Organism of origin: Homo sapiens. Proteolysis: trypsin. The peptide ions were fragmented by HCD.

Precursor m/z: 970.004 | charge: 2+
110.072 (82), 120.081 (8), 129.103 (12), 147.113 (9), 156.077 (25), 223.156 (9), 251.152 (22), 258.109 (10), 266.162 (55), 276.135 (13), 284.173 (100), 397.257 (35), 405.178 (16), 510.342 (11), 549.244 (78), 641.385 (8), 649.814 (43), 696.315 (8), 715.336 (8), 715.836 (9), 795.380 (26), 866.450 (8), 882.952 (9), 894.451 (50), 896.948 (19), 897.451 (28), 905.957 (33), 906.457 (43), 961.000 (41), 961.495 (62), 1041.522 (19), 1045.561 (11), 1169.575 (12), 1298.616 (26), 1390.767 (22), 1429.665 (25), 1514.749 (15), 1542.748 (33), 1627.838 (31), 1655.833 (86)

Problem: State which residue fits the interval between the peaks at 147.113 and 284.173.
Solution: The peaks are 137.060 apart, matching histidine (H) with residue mass 137.059.

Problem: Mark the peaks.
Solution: 110.072 (imm(H)), 120.081 (imm(F)), 129.103 (y(1)-18), 147.113 (y(1)), 223.156 (int(LH-28)), 251.152 (int(LH)), 258.109 (int(QE)), 266.162 (y(2)-18), 276.135 (int(FQ)), 284.173 (y(2)), 397.257 (y(3)), 405.178 (int(FQE)), 510.342 (y(4)), 549.244 (b(4)), 641.385 (y(5)), 649.814 (b(10)^2), 696.315 (b(5)), 715.336 (b(11)^2), 715.836 (b(11)^2 isotope), 795.380 (b(6)), 866.450 (a(7)), 882.952 (y(14)-18^2), 894.451 (b(7)), 896.948 (b(14)^2), 897.451 (b(14)^2 isotope), 961.000 (precursor-18^2), 961.495 (precursor-17^2), 1041.522 (b(8)), 1045.561 (y(8)), 1169.575 (b(9)), 1298.616 (b(10)), 1390.767 (y(11)), 1429.665 (b(11)), 1514.749 (a(12)), 1542.748 (b(12)), 1627.838 (a(13)), 1655.833 (b(13))

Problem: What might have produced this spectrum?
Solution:
#1 RYNDFVVFQEMLLHK 0.99

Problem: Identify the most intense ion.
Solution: Peak m/z 284.173 -> y(2): the last 2 residues (HK), charge 1+.